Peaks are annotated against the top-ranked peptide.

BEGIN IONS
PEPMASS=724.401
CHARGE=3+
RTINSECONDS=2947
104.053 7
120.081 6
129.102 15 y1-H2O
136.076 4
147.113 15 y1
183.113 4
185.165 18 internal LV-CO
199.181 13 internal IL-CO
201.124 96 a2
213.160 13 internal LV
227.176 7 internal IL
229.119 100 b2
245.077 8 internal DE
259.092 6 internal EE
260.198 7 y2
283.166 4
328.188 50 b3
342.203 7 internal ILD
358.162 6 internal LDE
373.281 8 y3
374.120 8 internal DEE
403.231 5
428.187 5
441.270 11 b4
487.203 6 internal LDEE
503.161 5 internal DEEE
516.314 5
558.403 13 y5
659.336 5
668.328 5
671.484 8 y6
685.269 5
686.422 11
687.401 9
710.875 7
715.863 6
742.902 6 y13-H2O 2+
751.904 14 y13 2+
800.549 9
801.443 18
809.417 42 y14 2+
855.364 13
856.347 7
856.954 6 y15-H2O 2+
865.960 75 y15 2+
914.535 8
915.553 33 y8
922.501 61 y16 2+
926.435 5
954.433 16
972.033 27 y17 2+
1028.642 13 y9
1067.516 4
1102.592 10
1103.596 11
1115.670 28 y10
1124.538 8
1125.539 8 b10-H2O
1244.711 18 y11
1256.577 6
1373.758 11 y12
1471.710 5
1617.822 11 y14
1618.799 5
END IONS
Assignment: DLVILDEEESIDELGKLIK
Confidence: almost certain
Theoretical neutral mass: 2170.1620 Da
Intensity explained: 79%
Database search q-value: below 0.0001
Source protein: CBS domain Related protein (MMP0420, Q6M051)
Organism: Methanococcus maripaludis
Precursor neutral mass: 2170.181 Da
Order not fixed by the main ion series: D1-L2, D12-E13, G15-K16
Probably mixed in: YYRDEQVIGMIDGILNAAK (3+, m/z 723.71): y4 403.23, y5 516.31, y7 686.42, b6 855.36, y9 914.54, b7 954.43, b8 1067.52, y11 1102.59, b9 1124.54

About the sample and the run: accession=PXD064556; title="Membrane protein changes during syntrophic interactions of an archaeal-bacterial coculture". Organisms in this study: Nitratidesulfovibrio vulgaris str. Hildenborough and Methanococcus maripaludis S2. Stationary-phase cells pelleted, washed, sonicated in Tris; 100 µg protein reduced, alkylated and trypsin-digested by protein aggregation capture; peptides analysed by EASY nanoLC1000 with Orbitrap Exploris 480 MS/MS, label-free. Sample conditions: treatment: monoculture; material: whole cells; medium: CCMA medium, anaerobic, 37 °C; time: stationary phase. Proteolysis: trypsin. Spectra from Orbitrap Exploris 480, fragmentation method HCD.